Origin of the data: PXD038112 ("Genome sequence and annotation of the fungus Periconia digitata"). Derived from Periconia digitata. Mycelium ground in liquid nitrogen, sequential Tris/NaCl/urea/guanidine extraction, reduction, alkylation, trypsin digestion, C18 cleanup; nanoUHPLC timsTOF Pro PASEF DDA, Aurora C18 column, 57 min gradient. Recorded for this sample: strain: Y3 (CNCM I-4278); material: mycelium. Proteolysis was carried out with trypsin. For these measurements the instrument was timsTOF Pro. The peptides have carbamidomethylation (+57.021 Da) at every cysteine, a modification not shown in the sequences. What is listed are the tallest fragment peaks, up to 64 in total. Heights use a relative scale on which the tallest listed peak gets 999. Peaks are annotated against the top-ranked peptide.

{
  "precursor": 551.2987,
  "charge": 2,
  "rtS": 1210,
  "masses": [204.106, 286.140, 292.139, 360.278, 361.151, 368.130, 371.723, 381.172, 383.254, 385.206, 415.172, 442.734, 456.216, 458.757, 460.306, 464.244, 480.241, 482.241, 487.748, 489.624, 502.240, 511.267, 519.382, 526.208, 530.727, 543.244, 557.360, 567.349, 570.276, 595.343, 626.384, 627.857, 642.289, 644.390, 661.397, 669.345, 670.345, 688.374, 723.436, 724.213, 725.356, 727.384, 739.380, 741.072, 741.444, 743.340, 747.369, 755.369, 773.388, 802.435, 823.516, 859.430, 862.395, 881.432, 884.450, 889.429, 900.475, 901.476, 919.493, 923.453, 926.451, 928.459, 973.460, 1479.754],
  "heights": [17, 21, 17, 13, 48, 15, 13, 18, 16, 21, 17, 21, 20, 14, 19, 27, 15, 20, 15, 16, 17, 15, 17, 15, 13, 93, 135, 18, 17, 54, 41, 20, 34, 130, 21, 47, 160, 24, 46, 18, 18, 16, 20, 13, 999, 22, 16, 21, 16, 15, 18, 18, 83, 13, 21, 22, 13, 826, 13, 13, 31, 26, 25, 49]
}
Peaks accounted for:
y(4): 460.31
y(5) +P: 557.36
y(6) +S: 644.39
y(7) +P: 741.44
y(8) +C: 901.48
b(3) +SLC: 361.15
b(6) +PSP: 642.29
b(7) +T: 743.34
y(6)-H2O: 626.38
y(7)-H2O: 723.44
y(8)-NH3: 884.45
y(8)-NH3^2: 442.73
internal SPTV: 385.21
internal PSPTVL: 595.34
Plausible peptides:
1. SLCPSPTVLK	secure
Calculated monoisotopic mass: 1100.5900 Da
Explained intensity: 66%
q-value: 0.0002
Protein: Phosphodeoxyriboaldolase (PDIGIT_LOCUS9057, A0A9W4UIJ3)
Residues: 272-281
Species: Periconia digitata
Neutral mass: 1100.583 Da
Residues whose order the peaks leave open: S1-L2, V8-K10